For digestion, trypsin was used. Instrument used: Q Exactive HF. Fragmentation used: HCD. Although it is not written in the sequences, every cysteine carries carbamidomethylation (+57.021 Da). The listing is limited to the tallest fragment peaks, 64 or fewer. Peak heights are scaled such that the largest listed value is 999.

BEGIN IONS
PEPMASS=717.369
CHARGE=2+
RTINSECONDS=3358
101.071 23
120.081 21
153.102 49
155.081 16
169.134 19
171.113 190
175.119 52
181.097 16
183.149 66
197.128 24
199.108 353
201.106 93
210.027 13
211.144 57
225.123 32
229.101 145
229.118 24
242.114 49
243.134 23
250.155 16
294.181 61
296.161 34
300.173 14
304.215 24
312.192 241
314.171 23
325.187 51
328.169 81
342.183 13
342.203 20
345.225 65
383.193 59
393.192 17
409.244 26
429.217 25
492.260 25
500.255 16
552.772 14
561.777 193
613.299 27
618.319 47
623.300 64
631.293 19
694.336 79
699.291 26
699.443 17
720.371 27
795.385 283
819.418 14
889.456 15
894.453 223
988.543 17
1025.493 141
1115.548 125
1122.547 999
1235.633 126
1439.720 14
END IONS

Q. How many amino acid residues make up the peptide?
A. 13 residues.

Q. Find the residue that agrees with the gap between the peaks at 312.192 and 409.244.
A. The difference is 97.052, which corresponds to proline (P), residue mass 97.053.

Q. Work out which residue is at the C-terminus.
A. It is arginine (R).

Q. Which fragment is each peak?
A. 175.12 = y1 | 393.19 = y3 | 492.26 = y4 | 623.30 = y5 | 694.34 = y6 | 795.39 = y7 | 894.45 = y8 | 1025.49 = y9 | 1122.55 = y10 | 561.78 = y10^2 | 1235.63 = y11 | 618.32 = y11^2 | 199.11 = b2 | 312.19 = b3 | 409.24 = b4 | 552.77 = y10-18^2 | 181.10 = b2-18 | 294.18 = b3-18 | 171.11 = a2 | 183.15 = int. PL-28 | 201.11 = int. PM-28 | 211.14 = int. PL | 229.10 = int. PM | 328.17 = int. PMV | 342.18 = int. LPM | 429.22 = int. PMVT | 500.26 = int. PMVTA | 631.29 = int. PMVTAM

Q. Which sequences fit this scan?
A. TPLPMVTAMVMSR
Reliability: 0.99

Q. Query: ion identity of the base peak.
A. The signal at m/z 1122.547 is annotated y10: the last 10 residues (PMVTAMVMSR), charge 1+.

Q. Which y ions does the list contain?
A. y1, y3, y4, y5, y6, y7, y8, y9, y10 and y11.

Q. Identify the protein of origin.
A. Nitrate import ATP-binding protein NrtC (nrtC, P73450), residues 354 to 366.

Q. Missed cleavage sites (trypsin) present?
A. No missed cleavages.